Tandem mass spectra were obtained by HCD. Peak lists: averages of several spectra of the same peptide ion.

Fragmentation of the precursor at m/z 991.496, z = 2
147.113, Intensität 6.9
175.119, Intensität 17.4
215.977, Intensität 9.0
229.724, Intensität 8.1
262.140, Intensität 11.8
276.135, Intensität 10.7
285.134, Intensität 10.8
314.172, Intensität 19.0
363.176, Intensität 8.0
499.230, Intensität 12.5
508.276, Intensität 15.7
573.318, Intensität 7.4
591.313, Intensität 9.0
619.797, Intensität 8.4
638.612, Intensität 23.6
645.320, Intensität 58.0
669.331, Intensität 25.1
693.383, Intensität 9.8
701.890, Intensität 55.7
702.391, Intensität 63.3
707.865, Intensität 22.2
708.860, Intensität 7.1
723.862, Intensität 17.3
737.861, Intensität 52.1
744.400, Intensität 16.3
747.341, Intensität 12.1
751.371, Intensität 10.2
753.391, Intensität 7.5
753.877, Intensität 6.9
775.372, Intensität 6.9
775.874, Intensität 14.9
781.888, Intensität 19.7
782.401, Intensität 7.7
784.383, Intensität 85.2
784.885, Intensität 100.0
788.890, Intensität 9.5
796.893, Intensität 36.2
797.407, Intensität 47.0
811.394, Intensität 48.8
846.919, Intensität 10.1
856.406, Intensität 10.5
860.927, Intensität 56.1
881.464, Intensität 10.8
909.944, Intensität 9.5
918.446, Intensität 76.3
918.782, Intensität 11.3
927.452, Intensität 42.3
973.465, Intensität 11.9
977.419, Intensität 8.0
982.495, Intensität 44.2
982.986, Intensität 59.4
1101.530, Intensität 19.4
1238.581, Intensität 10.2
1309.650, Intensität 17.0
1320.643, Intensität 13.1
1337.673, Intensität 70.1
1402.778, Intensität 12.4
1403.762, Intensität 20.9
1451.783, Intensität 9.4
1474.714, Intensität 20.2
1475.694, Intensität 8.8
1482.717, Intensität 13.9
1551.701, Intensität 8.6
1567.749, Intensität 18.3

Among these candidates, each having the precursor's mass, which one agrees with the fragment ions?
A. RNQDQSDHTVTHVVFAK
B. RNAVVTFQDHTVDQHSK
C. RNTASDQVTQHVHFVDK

C fits best. The b and y ion matches total 3 for A, 3 for B and 15 for C.

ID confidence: fairly high, 95%
Ion assignments: 918.446 [b16^2] | 982.986 [prec-NH3^2] | 860.927 [b15^2] | 737.861 [b13^2] | 811.394 [b14^2] | 797.407 [y14-H2O^2+i] | 982.495 [prec-H2O^2] | 796.893 [y14-H2O^2] | 669.331 [b12^2] | 1474.714 [b13] | 1101.530 [b10] | 744.400 [y6] | 508.276 [y4] | 1320.643 [b12-NH3] | 499.230 [internal HFVD] | 973.465 [b9] | 262.140 [y2] | 285.134 [internal HF] | 881.464 [y7] | 1238.581 [b11] | 1475.694 [b13+i] | 619.797 [b11^2] | 147.113 [y1]